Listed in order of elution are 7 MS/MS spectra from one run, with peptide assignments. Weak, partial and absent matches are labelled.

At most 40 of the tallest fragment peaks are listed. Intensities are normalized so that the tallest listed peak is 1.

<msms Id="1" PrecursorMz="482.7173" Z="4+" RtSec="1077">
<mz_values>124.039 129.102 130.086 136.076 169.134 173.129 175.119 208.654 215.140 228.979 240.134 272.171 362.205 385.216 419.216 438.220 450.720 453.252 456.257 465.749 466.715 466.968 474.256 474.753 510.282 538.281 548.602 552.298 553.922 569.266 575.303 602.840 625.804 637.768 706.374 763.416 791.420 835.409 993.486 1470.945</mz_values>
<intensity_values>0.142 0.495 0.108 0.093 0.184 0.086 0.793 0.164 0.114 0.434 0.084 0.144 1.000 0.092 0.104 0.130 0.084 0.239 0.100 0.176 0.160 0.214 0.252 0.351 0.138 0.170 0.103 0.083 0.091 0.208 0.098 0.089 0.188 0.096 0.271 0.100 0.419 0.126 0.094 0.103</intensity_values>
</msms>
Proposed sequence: not identified

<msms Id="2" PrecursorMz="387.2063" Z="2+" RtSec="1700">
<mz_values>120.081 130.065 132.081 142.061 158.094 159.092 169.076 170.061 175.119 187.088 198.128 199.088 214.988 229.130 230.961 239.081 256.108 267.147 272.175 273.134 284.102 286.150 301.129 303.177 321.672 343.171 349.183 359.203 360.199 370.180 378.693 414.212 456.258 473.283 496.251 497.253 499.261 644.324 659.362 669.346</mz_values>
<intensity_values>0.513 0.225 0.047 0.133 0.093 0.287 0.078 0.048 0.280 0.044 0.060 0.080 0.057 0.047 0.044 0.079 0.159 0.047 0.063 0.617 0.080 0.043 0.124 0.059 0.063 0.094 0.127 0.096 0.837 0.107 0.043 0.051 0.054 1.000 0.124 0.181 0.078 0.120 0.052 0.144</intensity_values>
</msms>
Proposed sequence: NWLGGAR [0.90]
Theoretical neutral mass: 772.3980 Da
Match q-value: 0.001
Residues whose order the peaks leave open: G5-A6
Peak assignments: 158.094 (y1-NH3) | 159.092 (imm. W) | 175.119 (y1) | 229.130 (y2-NH3) | 273.134 (a2) | 284.102 (b2-NH3) | 286.150 (y3-NH3) | 301.129 (b2) | 303.177 (y3) | 321.672 (y6-NH3++) | 343.171 (y4-NH3) | 360.199 (y4) | 378.693 (parent-NH3++) | 414.212 (b3) | 456.258 (y5-NH3) | 473.283 (y5) | 659.362 (y6)

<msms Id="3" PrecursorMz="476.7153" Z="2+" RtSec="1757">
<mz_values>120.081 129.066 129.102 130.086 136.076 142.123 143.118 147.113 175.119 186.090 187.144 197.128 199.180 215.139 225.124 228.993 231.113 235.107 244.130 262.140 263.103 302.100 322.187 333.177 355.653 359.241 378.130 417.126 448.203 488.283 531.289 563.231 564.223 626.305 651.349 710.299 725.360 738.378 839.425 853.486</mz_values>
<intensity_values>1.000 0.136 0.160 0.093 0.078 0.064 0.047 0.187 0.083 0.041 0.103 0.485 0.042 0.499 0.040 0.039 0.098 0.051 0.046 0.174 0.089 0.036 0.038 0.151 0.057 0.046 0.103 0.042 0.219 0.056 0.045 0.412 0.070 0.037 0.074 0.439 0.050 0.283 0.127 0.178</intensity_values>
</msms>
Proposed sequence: EIFDDADK [0.98]
Theoretical neutral mass: 951.4185 Da
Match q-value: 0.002
Residues whose order the peaks leave open: E1-I2
Peak assignments: 120.081 (imm. F) | 129.102 (y1-H2O) | 130.086 (y1-NH3) | 147.113 (y1) | 215.139 (a2) | 225.124 (b2-H2O) | 235.107 (FD-CO internal) | 244.130 (y2-H2O) | 262.140 (y2) | 263.103 (FD internal) | 302.100 (DDA internal) | 333.177 (y3) | 355.653 (y6++) | 378.130 (FDD internal) | 417.126 (DDAD internal) | 448.203 (y4) | 563.231 (y5) | 710.299 (y6)
Probably co-isolated: LTSYELAR [z=2] - 175.119 (y1) | 359.241 (y3) | 488.283 (y4) | 651.349 (y5) | 738.378 (y6) | 839.425 (y7)

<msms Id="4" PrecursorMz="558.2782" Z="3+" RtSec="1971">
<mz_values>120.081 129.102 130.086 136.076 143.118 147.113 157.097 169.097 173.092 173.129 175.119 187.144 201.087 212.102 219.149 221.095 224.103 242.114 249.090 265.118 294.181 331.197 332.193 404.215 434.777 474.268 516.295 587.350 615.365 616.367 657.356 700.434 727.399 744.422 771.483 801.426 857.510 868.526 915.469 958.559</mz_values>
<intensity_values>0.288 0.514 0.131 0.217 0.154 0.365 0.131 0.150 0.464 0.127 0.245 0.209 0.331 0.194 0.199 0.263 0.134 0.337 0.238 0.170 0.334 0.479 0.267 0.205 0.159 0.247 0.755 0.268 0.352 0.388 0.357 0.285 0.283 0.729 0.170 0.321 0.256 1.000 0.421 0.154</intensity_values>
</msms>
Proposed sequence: unknown

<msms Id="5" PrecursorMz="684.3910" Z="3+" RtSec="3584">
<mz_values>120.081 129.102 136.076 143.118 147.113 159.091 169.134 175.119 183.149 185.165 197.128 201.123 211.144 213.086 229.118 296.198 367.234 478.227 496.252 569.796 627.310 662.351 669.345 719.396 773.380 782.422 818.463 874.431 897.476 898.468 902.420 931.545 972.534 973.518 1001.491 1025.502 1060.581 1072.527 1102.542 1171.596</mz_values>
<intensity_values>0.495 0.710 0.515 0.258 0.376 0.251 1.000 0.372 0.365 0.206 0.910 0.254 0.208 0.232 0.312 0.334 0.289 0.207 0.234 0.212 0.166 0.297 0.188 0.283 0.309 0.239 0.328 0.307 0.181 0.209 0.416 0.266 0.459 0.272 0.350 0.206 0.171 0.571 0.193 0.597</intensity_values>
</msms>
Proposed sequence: LPLDTEIVVVPLKEEKTQ [0.60]
Peak assignments: 183.149 (a2) | 211.144 (b2) | 669.345 (b6) | 782.422 (b7) | 972.534 (y8)

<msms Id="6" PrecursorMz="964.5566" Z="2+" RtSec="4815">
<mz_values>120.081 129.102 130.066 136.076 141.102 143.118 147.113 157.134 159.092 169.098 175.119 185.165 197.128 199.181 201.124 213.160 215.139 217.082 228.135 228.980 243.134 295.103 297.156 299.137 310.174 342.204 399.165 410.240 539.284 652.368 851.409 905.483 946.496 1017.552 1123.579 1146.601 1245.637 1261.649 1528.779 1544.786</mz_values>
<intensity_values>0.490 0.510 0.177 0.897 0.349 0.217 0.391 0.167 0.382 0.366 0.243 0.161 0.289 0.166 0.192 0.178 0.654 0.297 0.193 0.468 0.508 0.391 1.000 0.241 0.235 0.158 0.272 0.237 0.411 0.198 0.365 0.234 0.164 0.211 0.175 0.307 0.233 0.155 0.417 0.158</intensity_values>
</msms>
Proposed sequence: unassigned

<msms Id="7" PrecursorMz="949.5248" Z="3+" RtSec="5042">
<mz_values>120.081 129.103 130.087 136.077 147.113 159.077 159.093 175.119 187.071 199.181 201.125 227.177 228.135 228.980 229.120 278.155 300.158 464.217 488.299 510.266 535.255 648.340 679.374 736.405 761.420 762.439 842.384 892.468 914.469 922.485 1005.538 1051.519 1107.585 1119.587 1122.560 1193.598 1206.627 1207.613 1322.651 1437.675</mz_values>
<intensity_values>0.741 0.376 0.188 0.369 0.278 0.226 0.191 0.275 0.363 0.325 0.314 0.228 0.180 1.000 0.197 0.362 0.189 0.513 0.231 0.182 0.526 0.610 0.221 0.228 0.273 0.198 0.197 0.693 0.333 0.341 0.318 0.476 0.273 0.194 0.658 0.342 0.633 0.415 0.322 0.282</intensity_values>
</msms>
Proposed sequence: unassigned

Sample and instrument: Experimental condition: organism: Metallosphaera javensis; material: whole cells; treatment: none (host monoculture). Cleaved with trypsin. Acquisition details: instrument Orbitrap Exploris 480, fragmentation HCD.